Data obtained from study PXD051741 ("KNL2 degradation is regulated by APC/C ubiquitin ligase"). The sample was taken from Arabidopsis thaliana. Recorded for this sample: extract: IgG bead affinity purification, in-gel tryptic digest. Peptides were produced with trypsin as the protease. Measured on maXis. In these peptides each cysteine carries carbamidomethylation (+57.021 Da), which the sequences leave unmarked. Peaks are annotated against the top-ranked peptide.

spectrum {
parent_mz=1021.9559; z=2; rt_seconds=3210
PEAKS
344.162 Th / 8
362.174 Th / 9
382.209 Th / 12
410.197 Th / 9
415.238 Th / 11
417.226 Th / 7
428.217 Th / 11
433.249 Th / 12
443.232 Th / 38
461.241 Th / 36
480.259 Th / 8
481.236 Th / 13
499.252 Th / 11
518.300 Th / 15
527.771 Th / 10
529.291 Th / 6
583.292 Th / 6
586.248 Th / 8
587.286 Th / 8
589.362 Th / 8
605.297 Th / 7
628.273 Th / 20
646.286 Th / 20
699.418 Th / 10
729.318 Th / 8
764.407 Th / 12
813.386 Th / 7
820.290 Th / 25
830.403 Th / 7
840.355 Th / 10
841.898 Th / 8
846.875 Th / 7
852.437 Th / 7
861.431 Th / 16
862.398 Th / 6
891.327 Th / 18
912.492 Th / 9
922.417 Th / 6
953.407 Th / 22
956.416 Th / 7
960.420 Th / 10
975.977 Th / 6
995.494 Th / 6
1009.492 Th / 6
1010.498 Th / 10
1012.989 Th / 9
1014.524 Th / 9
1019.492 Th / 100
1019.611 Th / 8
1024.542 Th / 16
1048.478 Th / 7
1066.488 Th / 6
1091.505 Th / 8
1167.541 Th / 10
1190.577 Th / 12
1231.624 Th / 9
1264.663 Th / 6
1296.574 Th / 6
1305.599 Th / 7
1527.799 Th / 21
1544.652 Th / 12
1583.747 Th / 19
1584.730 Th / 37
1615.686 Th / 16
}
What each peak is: 480.259 -> y3, 953.407 -> y7, 1066.488 -> y8, 1167.541 -> y9, 1296.574 -> y10, 1544.652 -> y12, 1615.686 -> y13, 428.217 -> b5, 499.252 -> b6, 646.286 -> b7, 1048.478 -> y8-H2O, 410.197 -> b5-H2O, 481.236 -> b6-H2O, 628.273 -> b7-H2O, 729.318 -> b8-H2O
Ranking:
1. EAGGLAM[Oxidation]TETINDEDFWK [90%]
Formula: C88H131N21O33S
Theoretical neutral mass: 2041.8939 Da
Share of listed intensity explained: 21%
Bond coverage: 8 of 17
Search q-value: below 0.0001